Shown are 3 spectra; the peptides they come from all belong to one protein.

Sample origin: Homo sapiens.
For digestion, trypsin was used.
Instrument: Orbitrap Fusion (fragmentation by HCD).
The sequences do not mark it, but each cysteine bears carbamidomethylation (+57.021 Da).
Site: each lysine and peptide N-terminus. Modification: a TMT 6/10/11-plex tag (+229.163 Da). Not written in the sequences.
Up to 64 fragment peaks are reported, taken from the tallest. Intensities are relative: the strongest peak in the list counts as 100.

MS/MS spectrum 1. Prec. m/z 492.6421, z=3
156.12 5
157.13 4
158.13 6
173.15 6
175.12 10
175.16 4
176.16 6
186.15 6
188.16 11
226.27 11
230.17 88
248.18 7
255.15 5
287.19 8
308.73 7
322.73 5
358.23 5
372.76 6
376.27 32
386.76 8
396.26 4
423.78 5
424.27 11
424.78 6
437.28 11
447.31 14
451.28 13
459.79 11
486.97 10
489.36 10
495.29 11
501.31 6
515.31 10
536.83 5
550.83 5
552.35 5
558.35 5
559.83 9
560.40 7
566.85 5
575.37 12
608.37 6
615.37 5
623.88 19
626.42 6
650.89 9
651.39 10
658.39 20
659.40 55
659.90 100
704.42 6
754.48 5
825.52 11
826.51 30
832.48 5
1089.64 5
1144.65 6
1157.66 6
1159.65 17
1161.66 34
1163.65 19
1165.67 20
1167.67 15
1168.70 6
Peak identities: y1 +K 376.27, y2 +A 447.31, y3 +Q 575.37, y4 +E 704.42, y5 +Q 832.48, b1 +G 287.19, b2++ +K 322.73, b3++ +Q 386.76, b4++ +E 451.28, b5++ +Q 515.31, b6++ +A 550.83, y3-NH3 558.35, parent-NH3+++ 486.97, whole tag 230.17
Proposed sequence: GKQEQAK
ID confidence: 0.99
Also possible: none close

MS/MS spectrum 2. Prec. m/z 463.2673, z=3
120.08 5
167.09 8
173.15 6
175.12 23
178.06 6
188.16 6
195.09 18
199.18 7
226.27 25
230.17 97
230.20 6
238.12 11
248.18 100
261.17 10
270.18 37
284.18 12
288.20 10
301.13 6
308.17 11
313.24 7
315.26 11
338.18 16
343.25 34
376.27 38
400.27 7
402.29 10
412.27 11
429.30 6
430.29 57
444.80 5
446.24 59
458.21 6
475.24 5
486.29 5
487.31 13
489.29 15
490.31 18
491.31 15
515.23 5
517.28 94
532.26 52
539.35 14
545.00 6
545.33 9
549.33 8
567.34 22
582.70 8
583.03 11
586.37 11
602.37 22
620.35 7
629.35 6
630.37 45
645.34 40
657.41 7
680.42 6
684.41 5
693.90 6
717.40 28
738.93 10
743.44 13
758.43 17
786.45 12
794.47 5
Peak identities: y1 +R 175.12, y2 +Y 338.18, y3 +H 475.24, y3++ 238.12, y4 +G 532.26, y5 +L 645.34, y6 +L 758.43, b2 +TD 446.24, b3 +A 517.28, b4 +I 630.37, b5 +L 743.44, y3-NH3 458.21, y4-NH3 515.23, a3 489.29, a4 602.37, internal LGH 308.17, whole tag 230.17
Proposed sequence: TDAILLGHYR
ID confidence: 0.99
Also possible: none close

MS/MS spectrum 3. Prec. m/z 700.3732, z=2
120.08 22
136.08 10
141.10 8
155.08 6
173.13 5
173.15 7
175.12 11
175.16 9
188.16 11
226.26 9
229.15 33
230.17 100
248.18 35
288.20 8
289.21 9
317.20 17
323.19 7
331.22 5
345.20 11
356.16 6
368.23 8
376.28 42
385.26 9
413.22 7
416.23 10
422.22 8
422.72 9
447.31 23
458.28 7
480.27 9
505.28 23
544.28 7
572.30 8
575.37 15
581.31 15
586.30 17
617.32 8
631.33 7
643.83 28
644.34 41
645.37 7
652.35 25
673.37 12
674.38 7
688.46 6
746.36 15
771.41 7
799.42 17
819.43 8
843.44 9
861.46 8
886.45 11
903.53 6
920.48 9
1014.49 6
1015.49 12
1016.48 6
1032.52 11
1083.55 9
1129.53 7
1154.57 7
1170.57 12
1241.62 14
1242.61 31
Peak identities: y2 +PL 229.15, y3 +R 385.26, y7 819.43, y8 +T 920.48, y9 +Y 1083.55, b1 +S 317.20, b2 +Y 480.27, b3 +T 581.31, b4 +A 652.35, b5 +F 799.42, b6 +S 886.45, b7 +E 1015.49, b8++ +R 586.30, y3-NH3 368.23, b8-NH3 1154.57, a1 289.21, immonium F 120.08, immonium Y 136.08, whole tag 230.17
Proposed sequence: SYTAFSERPL
ID confidence: 0.99
Also possible: none close

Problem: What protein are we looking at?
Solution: F-box only protein 9 (FBXO9, Q9UK97).

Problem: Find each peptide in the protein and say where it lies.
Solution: GKQEQAK (84-90), TDAILLGHYR (331-340), SYTAFSERPL (438-447).

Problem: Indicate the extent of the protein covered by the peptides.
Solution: Coverage: 27 of 447 residues, 6%.